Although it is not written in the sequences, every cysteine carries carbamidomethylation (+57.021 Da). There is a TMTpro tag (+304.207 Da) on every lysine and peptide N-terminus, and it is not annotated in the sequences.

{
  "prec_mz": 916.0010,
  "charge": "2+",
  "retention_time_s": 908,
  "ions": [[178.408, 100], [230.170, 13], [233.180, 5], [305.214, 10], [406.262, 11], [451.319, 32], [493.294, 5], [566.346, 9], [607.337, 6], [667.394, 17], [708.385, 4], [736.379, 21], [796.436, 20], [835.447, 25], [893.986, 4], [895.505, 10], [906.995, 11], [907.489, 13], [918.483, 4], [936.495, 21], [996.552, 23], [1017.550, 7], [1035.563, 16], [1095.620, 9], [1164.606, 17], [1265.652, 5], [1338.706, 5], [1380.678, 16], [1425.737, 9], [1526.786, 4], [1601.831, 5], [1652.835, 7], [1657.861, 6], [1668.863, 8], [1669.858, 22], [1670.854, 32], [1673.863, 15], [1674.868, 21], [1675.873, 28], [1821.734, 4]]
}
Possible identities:
- TSNEVTVETDK (confidence 99%)
Explained intensity: 54%
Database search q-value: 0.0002
Species: Homo sapiens
Stretches of unproven order: none
Peaks accounted for:
y1	451.319
b5	835.447
y6	996.552
b4	736.379
b6	936.495
y4	796.436
y3	667.394
b8	1164.606
b10	1380.678
b7	1035.563
precursor-NH3++	907.489
b1	406.262
precursor-H2O++	906.995
y5	895.505
intact tag	305.214
y10	1425.737
y7	1095.620
y2	566.346
b7-H2O	1017.550
b3	607.337
y9	1338.706
b9	1265.652
b2	493.294
a4	708.385
b6-H2O	918.483

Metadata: The sample is from Homo sapiens. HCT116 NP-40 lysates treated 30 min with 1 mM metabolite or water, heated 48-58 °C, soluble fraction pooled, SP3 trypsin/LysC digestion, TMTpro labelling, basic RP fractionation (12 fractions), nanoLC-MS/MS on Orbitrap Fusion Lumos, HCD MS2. Conditions of this sample: strain: HCT116; material: cell lysate; extract: soluble fraction after 48-58 °C heat gradient; multiplexed treatments: water control, O-acetyl-ADP-ribose, ADP-ribose, nicotinamide, NAD, AMP (1 mM each). Cleavage enzyme: trypsin. The fragmentation method was HCD, and the measurements were made on Orbitrap Fusion Lumos.